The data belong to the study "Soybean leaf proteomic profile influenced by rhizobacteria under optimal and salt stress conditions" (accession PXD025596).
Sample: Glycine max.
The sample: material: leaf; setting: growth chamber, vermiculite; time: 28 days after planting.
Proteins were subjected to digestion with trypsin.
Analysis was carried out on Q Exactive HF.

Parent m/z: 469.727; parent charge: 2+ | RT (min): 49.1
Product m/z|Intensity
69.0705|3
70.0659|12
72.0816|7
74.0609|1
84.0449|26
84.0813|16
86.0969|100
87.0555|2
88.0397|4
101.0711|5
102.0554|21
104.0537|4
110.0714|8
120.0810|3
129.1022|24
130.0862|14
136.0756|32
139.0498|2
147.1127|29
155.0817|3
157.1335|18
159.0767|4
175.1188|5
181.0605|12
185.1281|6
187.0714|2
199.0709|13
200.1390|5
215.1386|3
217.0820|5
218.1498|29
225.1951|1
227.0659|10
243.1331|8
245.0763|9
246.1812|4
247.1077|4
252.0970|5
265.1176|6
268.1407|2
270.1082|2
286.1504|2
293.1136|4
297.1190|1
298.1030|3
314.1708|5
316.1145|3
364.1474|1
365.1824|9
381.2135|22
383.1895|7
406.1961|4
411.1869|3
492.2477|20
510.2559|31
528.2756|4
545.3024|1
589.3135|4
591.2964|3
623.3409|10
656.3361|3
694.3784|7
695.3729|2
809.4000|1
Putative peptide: EDAIEYAK (prob. 99%)
PTMs: none
Elemental formula: C41H63N9O16
Matched intensity: 78%
Bonds covered: 7 of 7
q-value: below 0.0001
Peak labels: 147.1127 y1 +K, 218.1498 y2 +A, 381.2135 y3 +Y, 510.2559 y4 +E, 623.3409 y5 +I, 694.3784 y6 +A, 809.4000 y7 +D, 245.0763 b2 +ED, 316.1145 b3 +A, 129.1022 y1-18, 130.0862 y1-17, 200.1390 y2-18, 492.2477 y4-18, 227.0659 b2-18, 298.1030 b3-18, 411.1869 b4-18, 102.0554 a1, 217.0820 a2, 157.1335 int. AI-28, 159.0767 int. DA-28, 185.1281 int. AI, 187.0714 int. DA, 215.1386 int. IE-28, 243.1331 int. IE, 265.1176 int. EY-28, 293.1136 int. EY, 314.1708 int. AIE, 364.1474 int. EYA, 406.1961 int. IEY, 84.0449 Imm-E-18, 84.0813 Imm-K-17, 86.0969 Imm-L/I, 88.0397 Imm-D, 136.0756 Imm-Y